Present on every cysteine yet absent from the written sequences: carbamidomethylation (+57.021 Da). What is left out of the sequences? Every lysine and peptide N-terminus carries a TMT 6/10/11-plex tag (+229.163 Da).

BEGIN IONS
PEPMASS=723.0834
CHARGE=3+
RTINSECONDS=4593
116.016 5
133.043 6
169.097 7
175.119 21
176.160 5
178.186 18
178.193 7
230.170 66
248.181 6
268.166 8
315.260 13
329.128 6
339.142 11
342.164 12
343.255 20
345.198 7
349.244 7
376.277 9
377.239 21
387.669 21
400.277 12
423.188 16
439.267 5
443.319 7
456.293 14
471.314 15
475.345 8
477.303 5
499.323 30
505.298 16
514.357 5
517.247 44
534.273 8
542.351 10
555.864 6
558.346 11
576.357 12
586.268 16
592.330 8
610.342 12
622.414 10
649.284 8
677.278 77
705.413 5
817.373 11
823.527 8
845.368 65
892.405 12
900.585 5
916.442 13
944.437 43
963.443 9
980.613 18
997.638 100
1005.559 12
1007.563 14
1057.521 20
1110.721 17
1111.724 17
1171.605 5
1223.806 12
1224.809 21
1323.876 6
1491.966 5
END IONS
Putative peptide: DGDCPAVLIPSKPLAR
Conf.: 99%
Alternatives: none in contention
PTMs: only the fixed ones | Elemental formula: C90[13C]8H165N23[15N]2O27S | Bond coverage: 10 of 15 | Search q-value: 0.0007 | Taxon: Homo sapiens | Observed mass: 2166.228 Da | Cleavage: one end was not made by the enzyme | Stretches of unproven order: G2-D3, P5-A6, S11-K12, P13-A15
Peaks accounted for:
997.638: y(7)
677.278: b(4)
230.170: whole tag
845.368: b(6)
517.247: b(3)
944.437: b(7)
499.323: y(7)++
175.119: y(1)
1057.521: b(8)
980.613: y(7)-NH3
1111.724: y(8) isotope
1110.721: y(8)
456.293: y(4)
916.442: a(7)
1223.806: y(9)
817.373: a(6)
542.351: int(PSK)
268.166: int(PAV)
649.284: a(4)
823.527: int(PSKPLA)
345.198: b(1)
169.097: int(PA)
133.043: imm C(cam)
555.864: y(8)++
329.128: int(CPA)
439.267: y(4)-NH3
900.585: y(6)

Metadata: Organism of origin: Homo sapiens. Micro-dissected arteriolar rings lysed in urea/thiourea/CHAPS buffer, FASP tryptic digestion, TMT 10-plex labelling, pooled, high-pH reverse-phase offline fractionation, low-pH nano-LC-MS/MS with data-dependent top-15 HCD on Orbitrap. Digested with trypsin. Which instrument and fragmentation? Q Exactive and HCD.